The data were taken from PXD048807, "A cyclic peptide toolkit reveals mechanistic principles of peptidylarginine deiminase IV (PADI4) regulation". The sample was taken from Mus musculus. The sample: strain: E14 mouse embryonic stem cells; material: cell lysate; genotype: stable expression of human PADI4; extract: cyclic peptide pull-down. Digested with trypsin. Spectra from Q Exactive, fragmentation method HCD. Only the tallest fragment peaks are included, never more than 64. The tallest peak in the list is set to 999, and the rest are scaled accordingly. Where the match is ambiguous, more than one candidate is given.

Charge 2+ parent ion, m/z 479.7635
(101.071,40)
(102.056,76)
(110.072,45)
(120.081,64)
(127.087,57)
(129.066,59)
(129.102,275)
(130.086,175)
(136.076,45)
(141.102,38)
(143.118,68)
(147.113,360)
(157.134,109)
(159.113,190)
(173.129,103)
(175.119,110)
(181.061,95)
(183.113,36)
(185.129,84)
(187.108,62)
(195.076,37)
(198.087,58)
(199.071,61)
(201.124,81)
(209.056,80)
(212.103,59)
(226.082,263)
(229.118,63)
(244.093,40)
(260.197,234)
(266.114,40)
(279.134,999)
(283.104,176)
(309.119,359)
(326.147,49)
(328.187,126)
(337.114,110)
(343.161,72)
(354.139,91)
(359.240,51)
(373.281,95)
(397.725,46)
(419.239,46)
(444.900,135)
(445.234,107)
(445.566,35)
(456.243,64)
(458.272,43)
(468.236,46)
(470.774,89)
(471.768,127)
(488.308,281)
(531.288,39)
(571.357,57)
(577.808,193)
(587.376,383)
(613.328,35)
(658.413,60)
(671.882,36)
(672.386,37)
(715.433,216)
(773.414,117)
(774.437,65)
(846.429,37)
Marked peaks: 147.113 -> y1, 260.197 -> y2, 373.281 -> y3, 488.308 -> y4, 587.376 -> y5, 658.413 -> y6, 715.433 -> y7, 244.093 -> b2, 129.102 -> y1-H2O, 130.086 -> y1-NH3, 226.082 -> b2-H2O, 283.104 -> b3-H2O, 354.139 -> b4-H2O, 102.056 -> a1, 328.187 -> VDI internal, 343.161 -> GAVD internal
Match: ENGAVDIIK (firm)
Elemental formula: C41H71N11O15
Calculated monoisotopic mass: 957.5131 Da
Error: -0.7 ppm
Bonds covered: 7 of 8
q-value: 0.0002
Neutral mass: 957.512 Da
Residues whose order the peaks leave open: E1-N2